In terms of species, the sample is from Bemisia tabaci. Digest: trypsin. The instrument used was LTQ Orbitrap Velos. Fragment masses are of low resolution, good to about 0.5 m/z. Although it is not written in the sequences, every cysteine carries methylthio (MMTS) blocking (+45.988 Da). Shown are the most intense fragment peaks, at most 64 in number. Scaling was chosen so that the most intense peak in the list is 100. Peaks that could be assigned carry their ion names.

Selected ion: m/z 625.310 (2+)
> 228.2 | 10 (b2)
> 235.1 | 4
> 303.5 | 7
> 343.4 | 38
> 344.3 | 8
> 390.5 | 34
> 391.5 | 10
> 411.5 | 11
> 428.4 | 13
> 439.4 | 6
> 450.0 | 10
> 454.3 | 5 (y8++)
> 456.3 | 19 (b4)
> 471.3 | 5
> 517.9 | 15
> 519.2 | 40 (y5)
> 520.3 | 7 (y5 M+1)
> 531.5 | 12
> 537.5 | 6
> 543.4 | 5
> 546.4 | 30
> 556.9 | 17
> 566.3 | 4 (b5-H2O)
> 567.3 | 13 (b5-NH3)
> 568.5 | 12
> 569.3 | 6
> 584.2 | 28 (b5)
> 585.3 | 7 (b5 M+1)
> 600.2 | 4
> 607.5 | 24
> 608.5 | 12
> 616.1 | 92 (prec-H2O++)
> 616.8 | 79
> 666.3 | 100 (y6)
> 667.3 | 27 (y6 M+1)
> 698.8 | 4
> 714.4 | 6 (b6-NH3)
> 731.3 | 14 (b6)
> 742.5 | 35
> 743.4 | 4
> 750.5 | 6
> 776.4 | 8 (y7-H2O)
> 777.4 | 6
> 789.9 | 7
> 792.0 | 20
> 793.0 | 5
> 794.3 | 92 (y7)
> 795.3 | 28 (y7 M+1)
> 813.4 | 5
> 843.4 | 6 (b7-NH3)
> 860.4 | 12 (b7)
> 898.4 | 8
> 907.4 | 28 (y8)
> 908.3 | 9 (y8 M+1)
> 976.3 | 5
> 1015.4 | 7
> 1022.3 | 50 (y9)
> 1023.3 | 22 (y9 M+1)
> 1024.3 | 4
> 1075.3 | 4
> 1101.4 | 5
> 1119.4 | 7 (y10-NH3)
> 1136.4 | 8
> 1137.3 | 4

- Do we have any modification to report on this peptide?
  None.

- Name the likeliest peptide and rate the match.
  INDLQFESGAR
Posterior probability: 99%

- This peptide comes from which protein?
  Dicer (A0A067ZU11), residues 137 to 147 (other genes whose proteins hold it: 1).